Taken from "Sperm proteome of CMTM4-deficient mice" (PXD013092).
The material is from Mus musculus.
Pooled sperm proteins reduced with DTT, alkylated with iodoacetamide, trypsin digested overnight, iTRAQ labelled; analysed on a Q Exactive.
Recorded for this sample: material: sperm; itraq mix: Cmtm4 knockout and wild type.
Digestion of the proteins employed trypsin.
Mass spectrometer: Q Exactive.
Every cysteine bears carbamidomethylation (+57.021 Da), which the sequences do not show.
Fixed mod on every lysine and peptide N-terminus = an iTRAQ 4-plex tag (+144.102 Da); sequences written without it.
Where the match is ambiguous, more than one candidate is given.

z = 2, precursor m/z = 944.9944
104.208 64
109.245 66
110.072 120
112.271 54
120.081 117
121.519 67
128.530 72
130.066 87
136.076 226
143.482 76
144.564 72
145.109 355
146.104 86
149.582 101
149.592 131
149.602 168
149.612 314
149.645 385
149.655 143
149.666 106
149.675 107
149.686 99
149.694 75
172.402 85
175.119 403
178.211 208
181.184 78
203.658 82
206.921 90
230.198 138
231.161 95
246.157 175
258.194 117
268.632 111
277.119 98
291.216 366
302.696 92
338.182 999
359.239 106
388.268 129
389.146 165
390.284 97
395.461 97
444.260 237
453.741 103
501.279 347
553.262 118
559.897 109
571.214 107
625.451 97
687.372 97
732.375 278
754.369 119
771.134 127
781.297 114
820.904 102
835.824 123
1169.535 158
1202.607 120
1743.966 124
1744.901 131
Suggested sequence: LGEGVSTFSILSTDYR
Est. probability: 0.90
Calculated monoisotopic mass: 1887.9700 Da
Precursor mass error: +2.3 ppm
Share of listed intensity explained: 35%
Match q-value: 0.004
Organism: Mus musculus
Precursor neutral mass: 1887.974 Da
Order taken from the database: G2-E3, V5-S6, T7-I10, L11-D14
Peak identities:
120.081  immonium F
136.076  immonium Y
145.109  cleaved tag
175.119  y1
230.198  a1
258.194  b1
338.182  y2
444.260  b3
501.279  b4
687.372  b6
754.369  y6
1202.607  y10